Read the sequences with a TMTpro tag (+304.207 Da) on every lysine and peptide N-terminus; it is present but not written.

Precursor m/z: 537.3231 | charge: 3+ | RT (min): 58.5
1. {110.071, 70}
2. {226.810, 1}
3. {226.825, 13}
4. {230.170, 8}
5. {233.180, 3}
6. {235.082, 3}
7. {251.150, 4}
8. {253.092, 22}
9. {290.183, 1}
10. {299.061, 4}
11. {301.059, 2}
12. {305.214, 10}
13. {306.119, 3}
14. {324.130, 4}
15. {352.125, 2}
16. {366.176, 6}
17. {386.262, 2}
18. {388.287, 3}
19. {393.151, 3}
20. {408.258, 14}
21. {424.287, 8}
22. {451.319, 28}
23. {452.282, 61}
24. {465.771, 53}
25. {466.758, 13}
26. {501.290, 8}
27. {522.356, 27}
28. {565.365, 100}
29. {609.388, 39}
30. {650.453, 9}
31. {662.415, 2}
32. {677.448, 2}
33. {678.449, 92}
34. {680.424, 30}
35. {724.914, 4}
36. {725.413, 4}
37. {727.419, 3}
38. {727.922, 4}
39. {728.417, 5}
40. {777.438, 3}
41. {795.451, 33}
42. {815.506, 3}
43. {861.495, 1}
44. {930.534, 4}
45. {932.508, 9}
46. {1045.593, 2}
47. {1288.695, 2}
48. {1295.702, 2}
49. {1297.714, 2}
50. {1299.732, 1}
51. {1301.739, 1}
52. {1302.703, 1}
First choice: FIIHDASAK - very high
Molecular formula: C62[13C]14H122N14[15N]4O19
Intensity explained: 89%
Bonds covered: 8 of 8
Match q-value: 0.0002
Protein's organism: Bdellovibrio bacteriovorus
Precursor neutral mass: 1608.947 Da
Peak annotations: y_1 (451.319) | y_2 (522.356) | y_3 (609.388) | y_4 (680.424) | y_5 (795.451) | y_6 (932.508) | y_6 2+ (466.758) | y_7 (1045.593) | b_1 (452.282) | b_2 (565.365) | b_3 (678.449) | b_4 (815.506) | b_4 2+ (408.258) | b_5 (930.534) | b_5 2+ (465.771) | b_6 2+ (501.290) | y_4-H2O (662.415) | y_5-H2O (777.438) | a_1 (424.287) | a_3 (650.453) | int(IH) (251.150) | int(HD) (253.092) | int(HDA) (324.130) | int(IHD) (366.176) | imm H (110.071) | tag ion (305.214)

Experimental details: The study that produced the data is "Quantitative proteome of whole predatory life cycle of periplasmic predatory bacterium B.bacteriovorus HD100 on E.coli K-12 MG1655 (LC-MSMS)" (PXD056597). Organism of origin: Bdellovibrio bacteriovorus HD100. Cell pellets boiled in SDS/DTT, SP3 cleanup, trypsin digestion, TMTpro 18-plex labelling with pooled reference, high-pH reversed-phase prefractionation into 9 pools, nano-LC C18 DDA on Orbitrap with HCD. Digestion: trypsin. MS used: Orbitrap Fusion Lumos.